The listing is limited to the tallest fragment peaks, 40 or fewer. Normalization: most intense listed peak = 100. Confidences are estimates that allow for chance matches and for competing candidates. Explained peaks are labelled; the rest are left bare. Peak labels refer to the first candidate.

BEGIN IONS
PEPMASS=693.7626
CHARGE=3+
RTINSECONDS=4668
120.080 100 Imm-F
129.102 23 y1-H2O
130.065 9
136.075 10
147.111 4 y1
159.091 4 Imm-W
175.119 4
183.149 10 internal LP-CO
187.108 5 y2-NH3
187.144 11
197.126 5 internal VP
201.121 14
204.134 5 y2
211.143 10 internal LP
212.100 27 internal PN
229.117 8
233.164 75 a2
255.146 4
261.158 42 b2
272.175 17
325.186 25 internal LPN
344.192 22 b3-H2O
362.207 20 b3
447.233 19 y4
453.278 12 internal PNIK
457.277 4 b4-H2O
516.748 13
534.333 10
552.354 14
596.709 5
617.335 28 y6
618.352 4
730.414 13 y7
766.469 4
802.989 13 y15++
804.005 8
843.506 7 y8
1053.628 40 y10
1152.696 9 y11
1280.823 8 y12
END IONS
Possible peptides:
- FLTLPNIKVPLILGIWGGK - 0.99
Modified residues: none
Molecular formula: C103H167N23O22
Theoretical neutral mass: 2078.2656 Da
Error: +0.2 ppm
Explained intensity: 80%
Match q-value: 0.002
Specificity: one end was not made by the enzyme
Residues the ladder does not order: F1-L2, P5-I7, P10-L11, G14-I15, W16-G17

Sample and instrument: The sample material stems from Arabidopsis thaliana. Sample conditions: strain: Col-0; material: seedling nuclei; time: 15-day-old seedlings; medium: MS medium with 1% sucrose; extract: nuclear protein extract. Proteins were cut into peptides with trypsin. Tandem mass spectra were obtained on Q Exactive Plus.